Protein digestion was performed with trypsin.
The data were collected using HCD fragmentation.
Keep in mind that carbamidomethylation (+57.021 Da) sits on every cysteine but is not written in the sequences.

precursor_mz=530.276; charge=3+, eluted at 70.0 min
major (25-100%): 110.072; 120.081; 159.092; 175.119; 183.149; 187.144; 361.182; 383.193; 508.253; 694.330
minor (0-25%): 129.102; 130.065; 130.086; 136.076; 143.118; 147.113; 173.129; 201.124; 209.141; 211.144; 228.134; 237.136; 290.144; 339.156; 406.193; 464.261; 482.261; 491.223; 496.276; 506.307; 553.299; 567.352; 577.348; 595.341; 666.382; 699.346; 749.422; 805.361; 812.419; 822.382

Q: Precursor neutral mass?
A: 1587.806 Da. Working: subtract the proton mass 1.00728 from the m/z, then multiply by 3.

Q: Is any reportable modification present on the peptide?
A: No modifications to list.

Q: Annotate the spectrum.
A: 175.119 = y1; 290.144 = y2; 361.182 = y3; 508.253 = y4; 694.330 = y5; 822.382 = y6; 211.144 = b2; 496.276 = b5; 595.341 = b6; 666.382 = b7; 491.223 = y4-NH3; 339.156 = y5-NH3++; 805.361 = y6-NH3; 749.422 = b8-H2O; 183.149 = a2; 567.352 = a6; 383.193 = int. PIGD; 482.261 = int. PIGDV; 553.299 = int. PIGDVA; 120.081 = immonium F; 159.092 = immonium W

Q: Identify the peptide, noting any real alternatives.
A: LPIGDVATQWFADR
Assignment confidence: almost certain, 99%
Also possible: none

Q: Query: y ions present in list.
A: y1, y2, y3, y4, y5 and y6.

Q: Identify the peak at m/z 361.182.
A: m/z: 361.182 | Ion: y3 | Description: the last 3 residues (ADR), charge 1+